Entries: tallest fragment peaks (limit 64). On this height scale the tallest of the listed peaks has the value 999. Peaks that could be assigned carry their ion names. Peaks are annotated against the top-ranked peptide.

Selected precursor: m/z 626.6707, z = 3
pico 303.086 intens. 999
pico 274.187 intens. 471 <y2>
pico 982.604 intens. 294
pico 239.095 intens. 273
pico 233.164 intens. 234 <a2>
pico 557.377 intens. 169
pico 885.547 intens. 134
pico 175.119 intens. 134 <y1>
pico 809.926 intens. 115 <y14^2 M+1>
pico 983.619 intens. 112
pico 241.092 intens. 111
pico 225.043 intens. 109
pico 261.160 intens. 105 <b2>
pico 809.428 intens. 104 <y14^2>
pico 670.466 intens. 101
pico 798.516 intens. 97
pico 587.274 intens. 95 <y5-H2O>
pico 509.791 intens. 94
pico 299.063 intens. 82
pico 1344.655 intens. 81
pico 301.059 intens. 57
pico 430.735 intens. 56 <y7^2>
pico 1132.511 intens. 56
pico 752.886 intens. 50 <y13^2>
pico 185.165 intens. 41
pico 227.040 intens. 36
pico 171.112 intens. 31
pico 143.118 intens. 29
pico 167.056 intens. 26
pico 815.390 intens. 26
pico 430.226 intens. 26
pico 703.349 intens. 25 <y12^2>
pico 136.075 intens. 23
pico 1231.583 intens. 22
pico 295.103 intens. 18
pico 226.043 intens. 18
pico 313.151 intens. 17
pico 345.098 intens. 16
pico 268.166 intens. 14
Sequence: FILVTTDLDVRDTDVR
Probability correct: 0.90
Formula: C82H136N22O28 | Calculated monoisotopic mass: 1876.9894 Da | Error: +0.4 ppm | Share of listed intensity explained: 31% | Cleavages seen: 6 of 15 | Observed mass: 1876.990 Da | Order taken from the database: F1-I2, T5-D9, V10-D14

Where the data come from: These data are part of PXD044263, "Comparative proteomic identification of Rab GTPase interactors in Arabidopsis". The sample under study is from Arabidopsis thaliana. The digest was prepared with trypsin. The peptides were measured on Q Exactive.